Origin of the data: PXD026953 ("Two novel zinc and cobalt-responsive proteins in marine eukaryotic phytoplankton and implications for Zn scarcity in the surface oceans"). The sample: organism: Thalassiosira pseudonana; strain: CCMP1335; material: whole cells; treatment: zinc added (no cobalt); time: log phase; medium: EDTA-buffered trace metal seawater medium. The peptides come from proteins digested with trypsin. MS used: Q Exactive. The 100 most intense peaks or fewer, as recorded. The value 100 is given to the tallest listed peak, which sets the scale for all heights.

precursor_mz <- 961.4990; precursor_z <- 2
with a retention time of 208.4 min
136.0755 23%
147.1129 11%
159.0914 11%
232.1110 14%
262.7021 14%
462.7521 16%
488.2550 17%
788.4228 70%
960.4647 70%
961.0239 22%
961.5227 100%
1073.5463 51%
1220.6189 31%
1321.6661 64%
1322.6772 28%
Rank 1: VGLSMLTFLGDPNSELTK 0.90
PTMs: none
Chemical formula: C85H140N20O28S
Theoretical neutral mass: 1920.9867 Da
Precursor error: -1.7 ppm
Intensity explained: 50%
Backbone bonds with an ion: 6 of 17
Protein: Redoxin domain-containing protein (THAPSDRAFT_270271, B8CEJ4)
Precursor neutral mass: 1920.983 Da
Assignments:
m/z 147.1129: y1
m/z 488.2550: b5
m/z 788.4228: y7
m/z 1073.5463: y10
m/z 1220.6189: y11
m/z 1321.6661: y12
m/z 1322.6772: y12 M+1